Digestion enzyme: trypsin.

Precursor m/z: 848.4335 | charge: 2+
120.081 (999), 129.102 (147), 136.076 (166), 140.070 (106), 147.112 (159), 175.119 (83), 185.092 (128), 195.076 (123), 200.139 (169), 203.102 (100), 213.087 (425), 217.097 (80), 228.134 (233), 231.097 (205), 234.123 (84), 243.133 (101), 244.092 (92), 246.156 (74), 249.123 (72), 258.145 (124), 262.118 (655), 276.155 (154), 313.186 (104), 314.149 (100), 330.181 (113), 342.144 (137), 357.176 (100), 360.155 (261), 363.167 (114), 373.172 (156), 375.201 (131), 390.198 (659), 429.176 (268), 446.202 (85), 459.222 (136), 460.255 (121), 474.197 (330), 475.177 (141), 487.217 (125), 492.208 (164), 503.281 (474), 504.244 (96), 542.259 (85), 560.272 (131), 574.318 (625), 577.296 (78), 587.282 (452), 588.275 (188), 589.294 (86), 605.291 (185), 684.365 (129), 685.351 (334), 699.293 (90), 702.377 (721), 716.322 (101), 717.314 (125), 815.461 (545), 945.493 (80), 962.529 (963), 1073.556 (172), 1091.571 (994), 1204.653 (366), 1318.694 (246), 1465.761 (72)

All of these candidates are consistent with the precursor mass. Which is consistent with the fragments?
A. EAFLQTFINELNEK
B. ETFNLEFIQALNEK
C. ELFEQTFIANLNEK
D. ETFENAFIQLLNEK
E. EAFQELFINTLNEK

B: ETFNLEFIQALNEK. Matched b and y ions by option: 5 for A, 15 for B, 5 for C, 7 for D and 4 for E.

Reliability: high, 99%
Fragment matches: 120.081 -> imm. F, 1091.571 -> y9, 962.529 -> y8, 702.377 -> y6, 390.198 -> y3, 262.118 -> int(FN), 574.318 -> y5, 815.461 -> y7, 503.281 -> y4, 587.282 -> b5-18, 213.087 -> b2-18, 1204.653 -> y10, 685.351 -> y6-17, 474.197 -> b4-18, 360.155 -> b3-18, 1318.694 -> y11, 228.134 -> int(NL), 231.097 -> b2, 605.291 -> b5, 1073.556 -> y9-18, 200.139 -> int(NL-28), 492.208 -> b4, 147.112 -> y1, 373.172 -> y3-17, 276.155 -> y2, 129.102 -> y1-18, 475.177 -> b4-17, 375.201 -> int(FNL), 684.365 -> y6-18, 717.314 -> b6-17, 258.145 -> y2-18, 460.255 -> int(FIQA), 363.167 -> int(TFN), 313.186 -> int(IQA), 716.322 -> b6-18, 243.133 -> int(LE), 203.102 -> a2, 357.176 -> int(NLE), 504.244 -> int(FNLE), 244.092 -> int(NE), 234.123 -> int(FN-28), 945.493 -> y8-17, 577.296 -> a5, 249.123 -> int(TF), 1465.761 -> y12